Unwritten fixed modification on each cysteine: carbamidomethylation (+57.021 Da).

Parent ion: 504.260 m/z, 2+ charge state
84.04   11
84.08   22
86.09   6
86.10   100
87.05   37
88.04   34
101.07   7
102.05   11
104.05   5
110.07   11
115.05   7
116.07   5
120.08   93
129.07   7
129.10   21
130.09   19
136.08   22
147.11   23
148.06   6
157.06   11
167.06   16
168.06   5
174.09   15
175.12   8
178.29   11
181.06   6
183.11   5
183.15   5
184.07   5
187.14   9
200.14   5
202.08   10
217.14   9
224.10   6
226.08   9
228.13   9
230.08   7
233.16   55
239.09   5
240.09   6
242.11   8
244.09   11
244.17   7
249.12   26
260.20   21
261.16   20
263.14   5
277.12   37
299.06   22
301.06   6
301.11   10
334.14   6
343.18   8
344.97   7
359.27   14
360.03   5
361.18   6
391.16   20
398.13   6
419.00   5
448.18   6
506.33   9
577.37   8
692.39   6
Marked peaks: [(84.08, "imm. K-17"), (86.10, "imm. L/I"), (87.05, "a1"), (88.04, "imm. D"), (120.08, "imm. F"), (129.10, "y1-18"), (130.09, "y1-17"), (147.11, "y1"), (174.09, "a2"), (184.07, "b2-18"), (202.08, "b2"), (260.20, "y2"), (301.11, "internal NDA"), (334.14, "internal DAF"), (359.27, "y3"), (448.18, "internal NDAF"), (506.33, "y4"), (577.37, "y5"), (692.39, "y6")]
Matches:
1. NSNDAFVLK | secure, 99%
Modified residues: none | Monoisotopic mass: 1006.5084 Da | Matched intensity: 49% | Cleavages seen: 7 of 8 | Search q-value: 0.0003 | Precursor neutral mass: 1006.505 Da | Termini: one end was not made by the enzyme | Order not fixed by the main ion series: N1-S2

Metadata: The sample was taken from Homo sapiens. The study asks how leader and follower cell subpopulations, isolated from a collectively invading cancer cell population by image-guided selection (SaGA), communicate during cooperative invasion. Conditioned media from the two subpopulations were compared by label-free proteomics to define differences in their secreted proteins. Sample details: material: conditioned medium; strain: follower subpopulation. The peptides come from proteins digested with trypsin. Instrument: Thermo Orbitrap Fusion Lumos Tribrid; fragmentation: HCD.